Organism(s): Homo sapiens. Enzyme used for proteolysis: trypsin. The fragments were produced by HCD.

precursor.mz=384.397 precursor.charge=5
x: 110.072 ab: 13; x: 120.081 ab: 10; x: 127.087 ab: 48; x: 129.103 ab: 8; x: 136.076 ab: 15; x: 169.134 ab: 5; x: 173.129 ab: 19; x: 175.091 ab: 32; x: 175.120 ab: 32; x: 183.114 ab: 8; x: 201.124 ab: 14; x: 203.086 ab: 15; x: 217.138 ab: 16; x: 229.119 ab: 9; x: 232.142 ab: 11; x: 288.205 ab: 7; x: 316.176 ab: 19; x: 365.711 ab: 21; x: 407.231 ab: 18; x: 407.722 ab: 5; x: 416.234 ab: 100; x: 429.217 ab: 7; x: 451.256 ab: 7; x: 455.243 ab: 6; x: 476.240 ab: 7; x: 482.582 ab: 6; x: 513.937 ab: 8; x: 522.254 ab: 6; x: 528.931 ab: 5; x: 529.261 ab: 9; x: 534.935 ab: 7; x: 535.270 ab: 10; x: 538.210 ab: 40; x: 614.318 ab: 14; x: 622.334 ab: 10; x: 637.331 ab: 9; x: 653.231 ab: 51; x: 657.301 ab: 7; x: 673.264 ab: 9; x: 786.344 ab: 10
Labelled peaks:
  110.072 immonium H
  136.076 immonium Y
  173.129 internal VT-CO
  175.091 a(2)
  175.120 y(1)
  183.114 internal VT-H2O
  201.124 internal VT
  203.086 b(2)
  229.119 internal EV
  316.176 y(4)++
  365.711 y(5)++
  407.231 y(6)-H2O++
  407.722 y(6)-NH3++
  416.234 y(6)++
  451.256 y(3)-NH3
  534.935 y(13)+++
  535.270 y(13)+++ 13C
  614.318 y(4)-NH3
Sequences that fit:
- AMLGTHTM(ox)EVTVYHRR	medium, 70%
- AM(ox)LGTHTMEVTVYHRR	very low, 15%
The fragments leave the site open.
Species: Homo sapiens; Neutral mass: 1916.949 Da